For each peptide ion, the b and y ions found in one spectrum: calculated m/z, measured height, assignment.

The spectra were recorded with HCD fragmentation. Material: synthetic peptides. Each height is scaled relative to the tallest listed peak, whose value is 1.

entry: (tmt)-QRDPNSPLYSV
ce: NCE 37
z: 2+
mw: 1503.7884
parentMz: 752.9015
[118.0863] 0.06 = y1
[205.1183] 0.35 = y2
[358.2288] 0.08 = b1
[368.1816] 0.09 = y3
[420.7299] 0.17 = b5^2
[464.2459] 0.39 = b6^2
[481.2657] 0.03 = y4
[512.7723] 0.56 = b7^2
[514.3299] 0.09 = b2
[569.3143] 1.00 = b8^2
[578.3184] 0.09 = y5
[629.3568] 0.43 = b3
[650.8460] 0.41 = b9^2
[665.3505] 0.02 = y6
[694.3620] 0.14 = b10^2
[726.4096] 0.01 = b4
[840.4525] 0.07 = b5
[876.4462] 0.03 = y8
[927.4846] 0.09 = b6
[1024.5374] 0.01 = b7
[1137.6213] 0.13 = b8
[1147.5742] 0.02 = y10
[1300.6847] 0.02 = b9
$$$$

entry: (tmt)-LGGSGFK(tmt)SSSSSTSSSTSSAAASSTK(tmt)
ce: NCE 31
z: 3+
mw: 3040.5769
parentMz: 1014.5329
[343.2543] 0.44 = b1
[376.2757] 0.56 = y1
[400.2757] 0.16 = b2
[477.3234] 0.30 = y2
[553.3422] 0.27 = b7^2
[564.3555] 0.51 = y3
[640.3741] 0.17 = b9^2
[651.3875] 0.94 = y4
[683.8902] 0.20 = b10^2
[722.4246] 1.00 = y5
[727.4062] 0.32 = b11^2
[770.9222] 0.25 = b12^2
[793.4617] 0.94 = y6
[821.4460] 0.49 = b13^2
[864.4988] 0.43 = y7
[864.9620] 0.56 = b14^2
[908.4781] 0.46 = b15^2
[951.5308] 0.75 = y8
[951.9941] 0.52 = b16^2
[1002.5179] 0.88 = b17^2
[1038.5629] 0.72 = y9
[1046.0339] 0.39 = b18^2
[1089.5499] 0.43 = b19^2
[1125.0685] 0.64 = b20^2
[1139.6106] 0.24 = y10
[1160.5870] 0.91 = b21^2
[1196.1056] 0.67 = b22^2
[1226.6426] 0.29 = y11
[1239.6217] 0.33 = b23^2
[1283.1377] 0.17 = b24^2
[1313.6746] 0.28 = y12
[1333.6615] 0.21 = b25^2
[1350.1722] 0.27 = y25^2
[1400.7067] 0.22 = y13
$$$$

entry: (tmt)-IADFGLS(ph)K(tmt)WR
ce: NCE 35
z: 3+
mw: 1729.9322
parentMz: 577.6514
[175.1190] 0.20 = y1
[343.2543] 0.14 = b1
[359.7317] 0.16 = y3^2
[361.1983] 0.05 = y2
[414.2914] 0.05 = b2
[443.2309] 0.02 = y4^2
[529.3184] 1.00 = b3
[601.8179] 0.09 = y7^2
[676.3867] 0.04 = b4
[733.4082] 0.09 = b5
[846.4922] 0.02 = b6
$$$$

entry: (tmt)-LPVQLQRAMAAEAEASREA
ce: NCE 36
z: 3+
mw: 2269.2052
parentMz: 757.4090
[343.2543] 0.71 = b1
[440.3070] 0.04 = b2
[462.2307] 0.04 = y4
[532.8425] 0.10 = b7^2
[533.2678] 0.17 = y5
[539.3754] 0.09 = b3
[662.3104] 0.05 = y6
[667.4340] 0.20 = b4
[669.3999] 0.05 = b10^2
[704.9185] 0.07 = b11^2
[733.3475] 0.21 = y7
[769.4398] 0.19 = b12^2
[780.5181] 0.07 = b5
[804.9583] 0.13 = b13^2
[862.3901] 0.07 = y8
[866.4258] 0.04 = y16^2
[869.4796] 0.25 = b14^2
[904.9982] 0.08 = b15^2
[908.5767] 0.04 = b6
[915.9600] 0.04 = y17^2
[933.4272] 0.11 = y9
[948.5142] 0.07 = b16^2
[964.4863] 1.00 = y18^2
[1004.4644] 0.10 = y10
[1135.5048] 0.09 = y11
[1206.5419] 0.09 = y12
$$$$

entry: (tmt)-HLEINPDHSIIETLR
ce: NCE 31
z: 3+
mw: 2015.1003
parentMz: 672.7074
[175.1190] 0.50 = y1
[288.2030] 0.06 = y2
[305.1815] 0.31 = b3^2
[361.7236] 0.12 = b4^2
[367.2291] 0.31 = b1
[389.2507] 0.19 = y3
[418.7450] 0.31 = b5^2
[467.2714] 0.12 = b6^2
[480.3132] 0.19 = b2
[484.7798] 0.56 = y8^2
[518.2933] 0.19 = y4
[524.7849] 0.19 = b7^2
[542.2933] 0.06 = y9^2
[590.8196] 0.44 = y10^2
[593.3143] 0.38 = b8^2
[609.3558] 0.75 = b3
[631.3774] 0.50 = y5
[636.8303] 0.31 = b9^2
[647.8411] 0.06 = y11^2
[704.3832] 0.12 = y12^2
[722.4398] 0.25 = b4
[744.4614] 0.38 = y6
[814.4357] 0.12 = b12^2
[831.4935] 1.00 = y7
[836.4828] 0.81 = b5
[921.5016] 0.06 = b14^2
[968.5524] 0.31 = y8
[1048.5625] 0.44 = b7
[1083.5793] 0.12 = y9
[1180.6321] 0.25 = y10
$$$$

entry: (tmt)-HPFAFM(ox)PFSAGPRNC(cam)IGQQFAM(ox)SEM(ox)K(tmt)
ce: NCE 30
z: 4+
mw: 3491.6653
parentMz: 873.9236
[262.1592] 0.03 = y2^2
[306.1788] 0.12 = b3^2
[341.6974] 0.41 = b4^2
[367.2291] 0.59 = b1
[370.1965] 0.08 = y4^2
[376.2757] 0.59 = y1
[415.2315] 0.53 = b5^2
[443.7142] 0.17 = y5^2
[479.2328] 0.09 = y6^2
[488.7492] 1.00 = b6^2
[523.3112] 0.64 = y2
[552.7670] 0.07 = y7^2
[610.8098] 0.12 = b8^2
[611.3503] 0.13 = b3
[652.3537] 0.35 = y3
[654.3259] 0.09 = b9^2
[680.8256] 0.10 = y9^2
[682.3874] 0.24 = b4
[692.6763] 0.04 = b16^3
[718.3552] 0.10 = b11^2
[739.3857] 0.81 = y4
[754.3697] 0.10 = b18^3
[797.0559] 0.18 = b19^3
[829.4558] 0.47 = b5
[844.9321] 0.05 = b13^2
[846.0787] 0.12 = b20^3
[886.4211] 0.43 = y5
[957.4583] 0.31 = y6
[976.4912] 0.51 = b6
[981.9689] 0.08 = b15^2
[1038.5109] 0.21 = b16^2
[1067.0216] 0.19 = b17^2
[1104.5267] 0.14 = y7
[1131.0509] 0.37 = b18^2
[1137.0374] 0.08 = y18^2
[1195.0802] 0.42 = b19^2
[1259.0979] 0.17 = y20^2
[1268.6144] 0.11 = b20^2
[1304.1329] 0.15 = b21^2
[1378.6815] 0.10 = b10
$$$$

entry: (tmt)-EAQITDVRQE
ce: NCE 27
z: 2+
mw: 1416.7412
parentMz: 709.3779
[276.1190] 0.01 = y2
[359.2128] 0.07 = b1
[430.2499] 0.04 = b2
[432.2201] 0.02 = y3
[531.2885] 1.00 = y4
[558.3085] 0.07 = b3
[571.8220] 0.13 = b8^2
[635.8513] 0.06 = b9^2
[646.3155] 0.01 = y5
[671.3926] 0.06 = b4
[747.3632] 0.03 = y6
[772.4402] 0.03 = b5
[860.4472] 0.02 = y7
[887.4672] 0.74 = b6
[986.5356] 0.03 = b7
[988.5058] 0.02 = y8
[1059.5430] 0.05 = y9
$$$$

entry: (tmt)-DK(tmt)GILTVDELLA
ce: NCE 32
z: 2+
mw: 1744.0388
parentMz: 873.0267
[203.1390] 0.03 = y2
[345.1971] 0.03 = b1
[543.8498] 0.08 = b6^2
[593.3840] 0.09 = b7^2
[650.8975] 0.39 = b8^2
[715.4188] 1.00 = b9^2
[771.9608] 0.78 = b10^2
[828.5028] 0.21 = b11^2
[985.6447] 0.01 = b5
$$$$

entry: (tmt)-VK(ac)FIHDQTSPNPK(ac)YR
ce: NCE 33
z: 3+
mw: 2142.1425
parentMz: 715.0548
[175.1190] 0.18 = y1
[250.1757] 0.12 = b2^2
[323.7099] 0.02 = b3^2
[329.2386] 0.12 = b1
[338.1823] 0.07 = y2
[408.7218] 0.10 = y6^2
[448.7814] 0.40 = b5^2
[499.3441] 0.37 = b2
[506.2949] 1.00 = b6^2
[508.2878] 0.02 = y3
[570.3242] 0.54 = b7^2
[605.3406] 0.38 = y4
[620.8480] 0.17 = b8^2
[646.4125] 0.70 = b3
[664.3640] 0.11 = b9^2
[692.8339] 0.15 = y11^2
[719.3835] 0.09 = y5
[759.4966] 0.85 = b4
[769.9119] 0.09 = b11^2
[816.4363] 0.91 = y6
[818.4382] 0.16 = b12^2
[896.5555] 0.09 = b5
[903.4683] 0.44 = y7
[985.0227] 0.02 = b14^2
[1004.5160] 0.37 = y8
[1011.5825] 0.08 = b6
[1132.5746] 0.20 = y9
[1247.6014] 0.25 = y10
[1327.7208] 0.02 = b9
[1384.6604] 0.04 = y11
$$$$

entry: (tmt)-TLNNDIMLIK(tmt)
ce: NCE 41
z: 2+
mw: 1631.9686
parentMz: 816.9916
[331.2179] 0.50 = b1
[376.2757] 0.63 = y1
[444.3019] 0.24 = b2
[489.3598] 0.31 = y2
[558.3448] 0.18 = b3
[602.4438] 0.20 = y3
[672.3878] 0.12 = b4
[733.4844] 0.17 = y4
[787.4147] 1.00 = b5
[846.5684] 0.12 = y5
[900.4988] 0.30 = b6
[961.5953] 0.05 = y6
[1031.5393] 0.29 = b7
[1075.6383] 0.02 = y7
[1144.6234] 0.13 = b8
[1189.6812] 0.02 = y8
[1257.7074] 0.03 = b9
[1302.7653] 0.02 = y9
$$$$